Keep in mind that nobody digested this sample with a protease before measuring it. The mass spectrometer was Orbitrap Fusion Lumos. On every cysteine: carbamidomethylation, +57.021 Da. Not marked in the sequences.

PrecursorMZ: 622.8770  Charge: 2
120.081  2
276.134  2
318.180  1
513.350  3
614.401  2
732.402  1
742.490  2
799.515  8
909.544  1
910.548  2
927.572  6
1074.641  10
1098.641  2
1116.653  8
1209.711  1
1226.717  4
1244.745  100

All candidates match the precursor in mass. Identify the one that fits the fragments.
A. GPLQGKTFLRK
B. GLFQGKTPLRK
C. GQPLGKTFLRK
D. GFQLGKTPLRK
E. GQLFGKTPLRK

B fits best. Match counts for b and y ions: 1 for A, 9 for B, 1 for C, 6 for D and 6 for E.

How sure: 0.99
Assignments: prec (1244.75) | y9 (1074.64) | y7 (799.52) | y8 (927.57) | y4 (513.35) | b10 (1098.64) | Imm-F (120.08) | y8-NH3 (910.55) | y5 (614.40) | y6 (742.49) | b7 (732.40) | b3 (318.18)